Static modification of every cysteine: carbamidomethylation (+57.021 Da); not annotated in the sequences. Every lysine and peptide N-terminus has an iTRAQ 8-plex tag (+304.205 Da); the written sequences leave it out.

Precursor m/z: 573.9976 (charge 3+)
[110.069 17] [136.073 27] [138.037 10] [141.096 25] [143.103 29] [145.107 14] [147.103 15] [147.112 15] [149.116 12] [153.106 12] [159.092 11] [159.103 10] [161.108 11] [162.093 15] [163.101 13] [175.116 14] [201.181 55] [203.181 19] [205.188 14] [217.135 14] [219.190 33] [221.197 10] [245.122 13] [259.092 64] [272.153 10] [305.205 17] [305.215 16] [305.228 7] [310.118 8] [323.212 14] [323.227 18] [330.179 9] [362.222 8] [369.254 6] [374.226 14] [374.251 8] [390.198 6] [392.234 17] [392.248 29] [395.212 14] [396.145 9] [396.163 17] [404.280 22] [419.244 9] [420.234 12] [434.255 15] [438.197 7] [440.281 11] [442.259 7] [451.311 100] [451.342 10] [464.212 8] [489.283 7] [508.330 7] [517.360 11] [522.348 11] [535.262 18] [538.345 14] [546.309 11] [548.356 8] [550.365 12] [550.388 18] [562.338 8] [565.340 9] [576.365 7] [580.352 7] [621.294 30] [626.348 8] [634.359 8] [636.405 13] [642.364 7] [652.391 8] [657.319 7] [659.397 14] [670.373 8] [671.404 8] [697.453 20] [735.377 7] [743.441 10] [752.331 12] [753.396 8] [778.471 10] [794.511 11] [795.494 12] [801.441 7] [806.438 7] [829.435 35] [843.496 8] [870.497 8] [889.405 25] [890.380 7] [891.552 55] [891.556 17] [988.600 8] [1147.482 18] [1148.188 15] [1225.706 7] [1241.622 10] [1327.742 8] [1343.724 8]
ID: SPGPGEPPFVK 99%
Theoretical neutral mass: 1718.9817 Da; Precursor error: -6.2 ppm; Intensity explained: 17%; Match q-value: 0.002
Annotated peaks:
ion	m/z
b1	392.248
y1	451.311
b3	546.309
y2	550.388
y3	697.453
y4	794.511
a6	801.441
b6	829.435
y5	891.556

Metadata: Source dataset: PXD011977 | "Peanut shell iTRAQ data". Organism of origin: Arachis hypogaea. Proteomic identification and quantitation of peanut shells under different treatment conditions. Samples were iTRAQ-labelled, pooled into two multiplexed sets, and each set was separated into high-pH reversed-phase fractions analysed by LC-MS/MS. Experimental condition: run type: fraction series; material: shell; extract: high-pH reversed-phase peptide fraction; itraq channels: mixed treatment conditions. The digesting enzyme was trypsin. Recorded on TripleTOF 5600.